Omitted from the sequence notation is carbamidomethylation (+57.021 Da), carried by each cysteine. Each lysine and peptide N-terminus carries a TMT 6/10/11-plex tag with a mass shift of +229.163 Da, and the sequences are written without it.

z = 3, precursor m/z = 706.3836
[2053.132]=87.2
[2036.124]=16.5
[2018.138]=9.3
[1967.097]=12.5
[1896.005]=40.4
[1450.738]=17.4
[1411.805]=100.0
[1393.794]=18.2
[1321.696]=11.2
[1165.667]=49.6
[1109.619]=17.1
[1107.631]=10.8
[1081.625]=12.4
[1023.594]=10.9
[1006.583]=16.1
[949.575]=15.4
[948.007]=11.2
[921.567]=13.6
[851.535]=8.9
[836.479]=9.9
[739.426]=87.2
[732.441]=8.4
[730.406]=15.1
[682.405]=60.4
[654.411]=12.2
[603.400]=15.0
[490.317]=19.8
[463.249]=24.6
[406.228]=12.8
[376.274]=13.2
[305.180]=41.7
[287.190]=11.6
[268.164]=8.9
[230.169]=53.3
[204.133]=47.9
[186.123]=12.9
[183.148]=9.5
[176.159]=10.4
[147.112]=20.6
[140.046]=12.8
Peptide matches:
#1 EKYTEM(+15.99)EELNK	90%
Precursor mass error: -1.9 ppm | Share of listed intensity explained: 18% | Bonds covered: 5 of 10 | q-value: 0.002 | Order taken from the database: E1-E5, M6-E7
Matched peaks: 376.274 -> y1; 490.317 -> y2; 603.400 -> y3; 732.441 -> y4; 1109.619 -> b5; 1321.696 -> b7-CH4SO; 1450.738 -> b8-CH4SO; 851.535 -> a3; 1081.625 -> a5; 230.169 -> intact tag

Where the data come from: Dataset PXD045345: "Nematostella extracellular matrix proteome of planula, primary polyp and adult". The sample was prepared from Nematostella vectensis. The sample: material: decellularized mesoglea (extracellular matrix). Proteolysis was carried out with trypsin. The data come from Q Exactive.